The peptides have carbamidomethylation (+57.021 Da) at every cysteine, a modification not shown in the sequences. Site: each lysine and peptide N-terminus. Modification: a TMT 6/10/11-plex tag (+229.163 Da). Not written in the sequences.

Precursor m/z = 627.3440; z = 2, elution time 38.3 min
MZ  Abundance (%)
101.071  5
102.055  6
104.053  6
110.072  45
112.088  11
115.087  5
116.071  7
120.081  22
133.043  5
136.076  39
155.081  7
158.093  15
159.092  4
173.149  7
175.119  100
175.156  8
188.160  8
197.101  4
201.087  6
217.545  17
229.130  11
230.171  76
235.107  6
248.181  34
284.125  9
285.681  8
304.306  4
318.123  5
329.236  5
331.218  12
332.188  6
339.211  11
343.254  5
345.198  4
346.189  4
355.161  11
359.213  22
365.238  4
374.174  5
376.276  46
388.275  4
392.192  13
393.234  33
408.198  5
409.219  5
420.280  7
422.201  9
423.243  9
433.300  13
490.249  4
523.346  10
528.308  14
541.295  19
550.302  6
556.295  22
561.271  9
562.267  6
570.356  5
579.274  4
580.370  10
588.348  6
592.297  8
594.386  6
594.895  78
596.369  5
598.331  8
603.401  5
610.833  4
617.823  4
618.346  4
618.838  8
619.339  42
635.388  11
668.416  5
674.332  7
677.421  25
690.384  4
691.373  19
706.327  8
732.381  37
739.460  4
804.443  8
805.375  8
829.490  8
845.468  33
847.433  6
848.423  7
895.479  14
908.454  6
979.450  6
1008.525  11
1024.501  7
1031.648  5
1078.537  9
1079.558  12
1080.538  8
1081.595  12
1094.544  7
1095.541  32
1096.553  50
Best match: EMELIYAR - secure
Formula: C53[13C]4H93N12[15N]O16S; Calculated monoisotopic mass: 1252.6688 Da; Precursor mass error: +3.7 ppm; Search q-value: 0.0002; From protein: Major vault protein (Mvp, Q62667); Protein positions: 767-774; Species: Rattus norvegicus; Residues whose order the peaks leave open: none
Peak identities:
ion	m/z
y1	175.119
y3	409.219
y5	635.388
y7	895.479
b1	359.213
b2	490.249
b4	732.381
b5	845.468
b6	1008.525
b7	1079.558
y1-NH3	158.093
y2-NH3	229.130
y3-NH3	392.192
a1	331.218
MEL internal	374.174
immonium E	102.055
immonium M	104.053
immonium R-NH3	112.088
immonium Y	136.076
cleaved tag	230.171

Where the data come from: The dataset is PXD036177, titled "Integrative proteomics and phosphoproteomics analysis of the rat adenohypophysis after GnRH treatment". Sampled organism(s): Rattus norvegicus. Experimental condition: material: adenohypophysis; multiplexed conditions: negative control and GnRH (gonadorelin) treated. Peptides were generated by digestion with trypsin. Fragmentation by HCD; spectra measured on Q Exactive HF.